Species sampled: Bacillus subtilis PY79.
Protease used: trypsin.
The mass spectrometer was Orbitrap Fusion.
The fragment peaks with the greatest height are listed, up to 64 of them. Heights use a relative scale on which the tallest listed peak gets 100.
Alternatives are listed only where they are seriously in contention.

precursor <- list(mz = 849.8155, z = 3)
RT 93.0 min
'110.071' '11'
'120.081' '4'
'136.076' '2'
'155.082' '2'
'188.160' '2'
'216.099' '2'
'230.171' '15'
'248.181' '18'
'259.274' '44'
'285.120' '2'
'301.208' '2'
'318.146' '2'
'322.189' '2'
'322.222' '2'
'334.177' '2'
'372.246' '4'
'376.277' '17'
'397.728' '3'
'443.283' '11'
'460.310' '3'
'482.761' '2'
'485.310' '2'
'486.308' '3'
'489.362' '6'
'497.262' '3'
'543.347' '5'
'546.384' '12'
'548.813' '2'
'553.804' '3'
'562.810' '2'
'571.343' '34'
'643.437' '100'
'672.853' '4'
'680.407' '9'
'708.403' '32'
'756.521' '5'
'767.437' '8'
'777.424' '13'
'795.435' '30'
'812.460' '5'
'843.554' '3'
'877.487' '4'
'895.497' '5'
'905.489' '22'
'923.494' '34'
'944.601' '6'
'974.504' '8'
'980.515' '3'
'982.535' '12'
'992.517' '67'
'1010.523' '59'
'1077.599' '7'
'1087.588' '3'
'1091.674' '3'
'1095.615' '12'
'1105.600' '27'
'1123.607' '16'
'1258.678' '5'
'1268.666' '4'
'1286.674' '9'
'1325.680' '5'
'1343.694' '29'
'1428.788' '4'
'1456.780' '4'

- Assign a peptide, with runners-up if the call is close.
  (+229.16)-AAAQHSQSLYGLFTSIPGLK(+229.16) (firm, 99%)

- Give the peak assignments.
  H immonium (110.071), F immonium (120.081), Y immonium (136.076), internal-PG (155.082), internal-SQ (216.099), cleaved tag (230.171), b1 (301.208), y4++ (322.222), internal-LYG (334.177), b2 (372.246), y1 (376.277), b3 (443.283), y2 (489.362), a4 (543.347), y3 (546.384), b4 (571.343), y4 (643.437), a5 (680.407), b5 (708.403), y5 (756.521), a6 (767.437), b6-H2O (777.424), b6 (795.435), y6 (843.554), a7 (895.497), b7-H2O (905.489), b7 (923.494), y7 (944.601), a8 (982.535), b8-H2O (992.517), b8 (1010.523), y8 (1091.674), a9 (1095.615), b9-H2O (1105.600), b9 (1123.607), a10 (1258.678), b10-H2O (1268.666), b10 (1286.674), b11-H2O (1325.680), b11 (1343.694), a12 (1428.788), b12 (1456.780)

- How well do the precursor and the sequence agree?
  The mass error is -0.6 ppm, as the calculated m/z is 849.8160.

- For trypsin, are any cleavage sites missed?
  None were missed.